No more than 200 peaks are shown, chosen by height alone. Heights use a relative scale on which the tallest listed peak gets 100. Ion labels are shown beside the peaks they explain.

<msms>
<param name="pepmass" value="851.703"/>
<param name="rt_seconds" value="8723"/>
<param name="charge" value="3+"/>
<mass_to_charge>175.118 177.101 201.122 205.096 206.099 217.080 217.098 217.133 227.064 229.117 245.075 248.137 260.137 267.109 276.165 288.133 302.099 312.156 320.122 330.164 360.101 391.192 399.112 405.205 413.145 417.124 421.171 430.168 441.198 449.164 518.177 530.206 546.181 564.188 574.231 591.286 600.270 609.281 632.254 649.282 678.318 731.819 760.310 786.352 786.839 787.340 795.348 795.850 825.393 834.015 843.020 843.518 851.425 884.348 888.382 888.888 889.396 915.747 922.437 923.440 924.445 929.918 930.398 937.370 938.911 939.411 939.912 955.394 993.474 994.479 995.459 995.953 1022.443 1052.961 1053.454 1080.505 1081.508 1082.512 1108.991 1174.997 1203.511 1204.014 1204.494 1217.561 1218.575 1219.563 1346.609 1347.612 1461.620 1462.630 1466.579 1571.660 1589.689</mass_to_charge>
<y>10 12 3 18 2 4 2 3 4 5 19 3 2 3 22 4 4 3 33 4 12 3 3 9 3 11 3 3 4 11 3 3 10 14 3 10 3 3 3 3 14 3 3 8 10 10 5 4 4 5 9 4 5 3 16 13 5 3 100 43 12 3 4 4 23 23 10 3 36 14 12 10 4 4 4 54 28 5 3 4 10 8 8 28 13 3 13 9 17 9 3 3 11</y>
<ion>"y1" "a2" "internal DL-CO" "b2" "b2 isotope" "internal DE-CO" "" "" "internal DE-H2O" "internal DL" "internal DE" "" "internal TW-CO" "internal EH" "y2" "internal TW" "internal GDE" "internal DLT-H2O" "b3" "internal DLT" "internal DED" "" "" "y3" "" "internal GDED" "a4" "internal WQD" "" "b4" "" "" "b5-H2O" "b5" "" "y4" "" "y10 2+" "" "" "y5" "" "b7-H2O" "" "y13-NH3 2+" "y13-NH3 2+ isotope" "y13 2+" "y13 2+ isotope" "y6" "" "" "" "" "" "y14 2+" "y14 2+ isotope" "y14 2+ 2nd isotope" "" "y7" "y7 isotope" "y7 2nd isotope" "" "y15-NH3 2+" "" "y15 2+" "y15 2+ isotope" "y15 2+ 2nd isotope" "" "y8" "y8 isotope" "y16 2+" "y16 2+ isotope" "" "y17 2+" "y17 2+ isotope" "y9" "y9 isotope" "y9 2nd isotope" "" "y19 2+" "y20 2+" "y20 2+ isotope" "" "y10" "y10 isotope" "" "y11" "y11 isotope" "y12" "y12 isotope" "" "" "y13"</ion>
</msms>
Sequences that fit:
- FGDEDLTWQDEHSAPFSWETR - 75%
- FGDEDITWQDEHSAPFSWETR - 25%
I/L variants: identical fragment masses.
Observed mass: 2552.087 Da

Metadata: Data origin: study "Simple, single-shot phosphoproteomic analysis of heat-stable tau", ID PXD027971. The study's record names Macaca mulatta and Rattus norvegicus. Heat-stable (boiled, high salt, beta-mercaptoethanol) brain lysate; DTT or TCEP reduction, iodoacetamide alkylation, trypsin digestion, C18 desalting; total or TiO2-enriched phosphopeptides; nanoAcquity C18 140 min gradient, Q Exactive Plus, top-20 DDA HCD. The proteins underwent trypsin digestion.